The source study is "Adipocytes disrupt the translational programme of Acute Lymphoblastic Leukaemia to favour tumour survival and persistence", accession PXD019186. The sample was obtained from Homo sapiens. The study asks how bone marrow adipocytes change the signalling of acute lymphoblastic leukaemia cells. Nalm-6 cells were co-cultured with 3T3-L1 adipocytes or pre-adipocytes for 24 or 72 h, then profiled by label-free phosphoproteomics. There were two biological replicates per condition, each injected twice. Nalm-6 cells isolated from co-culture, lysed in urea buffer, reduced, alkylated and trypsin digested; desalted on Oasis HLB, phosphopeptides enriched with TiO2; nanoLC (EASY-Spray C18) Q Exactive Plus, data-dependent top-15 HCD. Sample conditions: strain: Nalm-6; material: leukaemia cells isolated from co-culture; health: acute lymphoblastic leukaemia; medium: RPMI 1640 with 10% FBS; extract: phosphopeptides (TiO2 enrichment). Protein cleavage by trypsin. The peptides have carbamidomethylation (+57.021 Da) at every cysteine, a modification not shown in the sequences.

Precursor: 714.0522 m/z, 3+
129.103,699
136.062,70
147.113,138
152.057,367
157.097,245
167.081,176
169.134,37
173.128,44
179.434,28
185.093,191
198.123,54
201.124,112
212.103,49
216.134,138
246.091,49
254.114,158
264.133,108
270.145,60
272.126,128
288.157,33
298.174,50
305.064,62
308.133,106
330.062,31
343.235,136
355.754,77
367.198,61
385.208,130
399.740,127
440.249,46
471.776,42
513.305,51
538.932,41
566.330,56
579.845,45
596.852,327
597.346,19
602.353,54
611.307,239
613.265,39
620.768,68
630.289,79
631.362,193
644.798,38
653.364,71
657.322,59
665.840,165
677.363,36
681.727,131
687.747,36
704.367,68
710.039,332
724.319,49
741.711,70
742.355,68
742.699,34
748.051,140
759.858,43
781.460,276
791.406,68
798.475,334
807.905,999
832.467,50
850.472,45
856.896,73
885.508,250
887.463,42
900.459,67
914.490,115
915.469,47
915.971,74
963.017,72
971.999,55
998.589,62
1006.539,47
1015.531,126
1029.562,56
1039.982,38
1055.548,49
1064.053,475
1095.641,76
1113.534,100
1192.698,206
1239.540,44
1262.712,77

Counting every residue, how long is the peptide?
21 residues long.

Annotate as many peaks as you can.
147.113 y1 +K, 343.235 y3 +PV, 602.353 y6 +GTT, 798.475 y8 +PV, 399.740 y8(2+), 885.508 y9 +S, 998.589 y10 +L, 1095.641 y11 +P, 1192.698 y12 +P, 596.852 y12(2+), 914.490 y18(2+), 963.017 y19(2+) +P, 1006.539 y20(2+) +S, 216.134 b2 +KS, 157.097 b3(2+) +P, 653.364 b7, 781.460 b8 +K, 129.103 y1-18, 631.362 y13-98(2+), 198.123 b2-18, 850.472 b9-98, 254.114 internal-SPS-18, 272.126 internal-SPS, 298.174 internal-PLS, 566.330 internal-PSGPVK

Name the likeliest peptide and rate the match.
KSPSGPVKS[+79.9663]PPLSPVGTTPVK - near certain, 99%